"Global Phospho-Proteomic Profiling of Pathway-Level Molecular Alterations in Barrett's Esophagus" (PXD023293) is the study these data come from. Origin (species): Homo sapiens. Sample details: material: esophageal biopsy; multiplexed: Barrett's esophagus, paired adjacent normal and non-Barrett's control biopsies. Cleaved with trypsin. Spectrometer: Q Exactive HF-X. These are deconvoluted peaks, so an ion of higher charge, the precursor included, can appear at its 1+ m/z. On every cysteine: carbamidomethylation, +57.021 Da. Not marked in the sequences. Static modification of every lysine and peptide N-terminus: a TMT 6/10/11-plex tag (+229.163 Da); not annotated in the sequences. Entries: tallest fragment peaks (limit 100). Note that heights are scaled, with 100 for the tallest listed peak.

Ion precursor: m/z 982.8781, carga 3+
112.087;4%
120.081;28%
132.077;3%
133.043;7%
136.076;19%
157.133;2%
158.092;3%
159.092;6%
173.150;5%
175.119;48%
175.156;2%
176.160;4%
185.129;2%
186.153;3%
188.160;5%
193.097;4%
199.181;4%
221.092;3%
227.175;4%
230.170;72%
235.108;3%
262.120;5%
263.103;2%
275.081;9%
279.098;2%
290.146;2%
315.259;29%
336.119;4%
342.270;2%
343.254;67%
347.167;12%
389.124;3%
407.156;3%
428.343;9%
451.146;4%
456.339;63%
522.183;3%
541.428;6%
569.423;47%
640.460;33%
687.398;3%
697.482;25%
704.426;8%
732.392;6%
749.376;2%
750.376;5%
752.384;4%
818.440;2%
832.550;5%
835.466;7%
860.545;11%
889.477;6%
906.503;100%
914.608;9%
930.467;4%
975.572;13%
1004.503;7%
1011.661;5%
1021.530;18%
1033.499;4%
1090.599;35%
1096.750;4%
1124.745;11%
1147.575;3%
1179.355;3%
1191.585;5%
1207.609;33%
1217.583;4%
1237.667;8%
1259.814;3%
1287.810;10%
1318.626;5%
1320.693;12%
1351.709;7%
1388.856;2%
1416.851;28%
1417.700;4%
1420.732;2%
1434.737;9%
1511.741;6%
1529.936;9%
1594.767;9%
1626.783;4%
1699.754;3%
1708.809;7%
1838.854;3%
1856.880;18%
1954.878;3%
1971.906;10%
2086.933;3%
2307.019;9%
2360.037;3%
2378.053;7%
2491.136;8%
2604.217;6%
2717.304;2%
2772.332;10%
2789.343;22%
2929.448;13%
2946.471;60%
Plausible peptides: {"VKVEPLYELVTATDFAYSSTVR": "90%"}
Modifications: only the fixed ones; Elemental formula: C130[13C]8H218N28[15N]2O40; Theoretical neutral mass: 2945.6156 Da; Precursor error: -1.1 ppm; Bond coverage: 10 of 21; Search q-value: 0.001; Source protein: Complement component C8 beta chain (C8B, P07358); Organism: Homo sapiens; Neutral mass: 2945.612 Da
Explained peaks:
- imm(R-NH3), 112.087
- imm(F), 120.081
- imm(Y), 136.076
- y1-NH3, 158.092
- y1, 175.119
- whole tag, 230.170
- b4, 914.608
- y8, 930.467
- b5, 1011.661
- a6, 1096.750
- b6, 1124.745
- y11, 1217.583
- a7, 1259.814
- b7, 1287.810
- y12, 1318.626
- a8, 1388.856
- b8, 1416.851
- y13, 1417.700
- b9, 1529.936